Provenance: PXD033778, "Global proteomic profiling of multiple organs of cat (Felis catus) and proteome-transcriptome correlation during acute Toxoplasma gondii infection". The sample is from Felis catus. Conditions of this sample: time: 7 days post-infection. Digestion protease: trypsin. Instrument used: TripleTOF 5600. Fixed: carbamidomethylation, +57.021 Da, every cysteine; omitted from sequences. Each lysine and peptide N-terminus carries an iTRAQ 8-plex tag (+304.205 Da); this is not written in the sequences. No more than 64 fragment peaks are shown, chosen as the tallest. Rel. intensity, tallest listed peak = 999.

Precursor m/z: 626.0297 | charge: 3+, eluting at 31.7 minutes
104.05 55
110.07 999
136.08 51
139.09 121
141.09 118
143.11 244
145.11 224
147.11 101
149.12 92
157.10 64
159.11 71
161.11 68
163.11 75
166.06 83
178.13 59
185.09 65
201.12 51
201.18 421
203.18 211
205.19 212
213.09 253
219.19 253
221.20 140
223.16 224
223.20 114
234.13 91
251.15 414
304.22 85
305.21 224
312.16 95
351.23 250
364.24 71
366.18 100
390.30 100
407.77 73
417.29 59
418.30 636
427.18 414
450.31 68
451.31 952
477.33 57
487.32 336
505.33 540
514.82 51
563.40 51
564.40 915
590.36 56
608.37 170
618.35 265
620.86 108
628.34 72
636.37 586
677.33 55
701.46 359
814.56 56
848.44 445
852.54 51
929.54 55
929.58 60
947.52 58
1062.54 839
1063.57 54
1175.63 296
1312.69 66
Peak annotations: imm(M) 104.05; imm(H) 110.07; int(LH-CO) 223.16; int(LH) 251.15; cleaved tag 305.21; y3 2+ 351.23; int(LHL) 364.24; int(DLH) 366.18; a1 390.30; y4 2+ 407.77; b1 418.30; int(PDVD) 427.18; y1 451.31; a2 477.33; b2-H2O 487.32; b2 505.33; y6 2+ 514.82; y2 564.40; a3 608.37; b3-H2O 618.35; y8 2+ 620.86; b3 636.37; int(PDVDLH) 677.33; y3 701.46; y4 814.56; b5 848.44; y5 929.58; b6 947.52; b7 1062.54; b8 1175.63; b9 1312.69
ID: ISMPDVDLHLK
Probability correct: 50%
Also possible: LSMPDVDLHLK, probability 50%
Precursor neutral mass: 1875.067 Da